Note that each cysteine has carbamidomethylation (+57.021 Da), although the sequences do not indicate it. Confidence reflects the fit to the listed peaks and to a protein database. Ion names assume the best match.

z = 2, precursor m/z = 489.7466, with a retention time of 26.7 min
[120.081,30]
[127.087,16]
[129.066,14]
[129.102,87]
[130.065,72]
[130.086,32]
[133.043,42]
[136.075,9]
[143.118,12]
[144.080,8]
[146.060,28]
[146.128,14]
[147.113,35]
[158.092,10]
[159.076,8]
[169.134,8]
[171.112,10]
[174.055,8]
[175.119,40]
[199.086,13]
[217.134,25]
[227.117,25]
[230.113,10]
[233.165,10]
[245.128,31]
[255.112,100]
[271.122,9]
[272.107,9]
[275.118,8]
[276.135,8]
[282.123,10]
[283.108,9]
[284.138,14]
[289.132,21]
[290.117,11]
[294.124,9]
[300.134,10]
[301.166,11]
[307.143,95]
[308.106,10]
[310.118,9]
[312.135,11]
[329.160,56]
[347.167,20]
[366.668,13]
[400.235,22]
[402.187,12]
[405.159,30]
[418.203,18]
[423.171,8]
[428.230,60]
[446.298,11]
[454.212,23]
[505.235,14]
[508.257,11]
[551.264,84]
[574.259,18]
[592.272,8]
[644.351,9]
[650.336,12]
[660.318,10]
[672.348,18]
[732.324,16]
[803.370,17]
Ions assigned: {"F immonium": 120.081, "y1-H2O": 129.102, "y1-NH3": 130.086, "C(cam) immonium": 133.043, "y1": 147.113, "y4++": 276.135, "y2-H2O": 289.132, "y2-NH3": 290.117, "y2": 307.143, "a3": 400.235, "internal PFC": 405.159, "b3": 428.230, "y3": 454.212, "b4-NH3": 508.257, "y4": 551.264, "a5": 644.351, "b5": 672.348}
Plausible peptides:
1. QWLPFCK | probable
PTMs: only the fixed ones | Chemical formula: C47H67N11O10S | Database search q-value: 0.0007 | Measured neutral mass: 977.479 Da | Residues the ladder does not order: Q1-L3

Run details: Sampled organism(s): Arabidopsis thaliana. The proteins were cleaved with trypsin. Fragment spectra were generated by HCD and measured on Q Exactive.